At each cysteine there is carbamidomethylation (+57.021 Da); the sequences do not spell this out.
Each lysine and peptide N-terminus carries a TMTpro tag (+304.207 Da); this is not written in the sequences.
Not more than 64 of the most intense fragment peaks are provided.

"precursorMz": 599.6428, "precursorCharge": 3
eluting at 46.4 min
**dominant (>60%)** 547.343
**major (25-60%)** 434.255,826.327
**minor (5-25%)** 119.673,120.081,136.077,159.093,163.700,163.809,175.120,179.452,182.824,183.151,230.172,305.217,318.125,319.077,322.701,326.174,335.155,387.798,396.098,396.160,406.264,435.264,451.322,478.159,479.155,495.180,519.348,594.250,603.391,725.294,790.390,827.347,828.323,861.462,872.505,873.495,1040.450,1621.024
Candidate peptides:
- ELPIDVTMVCCR (99%)
Modifications: only the fixed ones
Chemical formula: C69[13C]7H130N18[15N]2O23S3
Calculated monoisotopic mass: 1795.8955 Da
Precursor mass error: +6.1 ppm
Bond coverage: 10 of 11
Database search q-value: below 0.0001
From protein: Multiple PDZ domain protein (Mpdz, Q8VBX6)
Residues: 614-625
Matched peaks:
| m/z | ion |
|---|---|
| 547.34 | b2 |
| 434.26 | b1 |
| 826.33 | y6 |
| 872.51 | b5 |
| 594.25 | y4 |
| 495.18 | y3 |
| 326.17 | int PID |
| 725.29 | y5 |
| 519.35 | a2 |
| 318.13 | y2-NH3 |
| 478.16 | y3-NH3 |
| 305.22 | cleaved tag |
| 175.12 | y1 |
| 406.26 | a1 |
| 335.16 | y2 |
| 1040.45 | y8 |

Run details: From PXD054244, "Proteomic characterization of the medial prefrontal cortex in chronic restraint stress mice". Sample: Mus musculus. Sample conditions: material: medial prefrontal cortex. Proteolysis was carried out with trypsin. Acquisition was done on Orbitrap Fusion Lumos.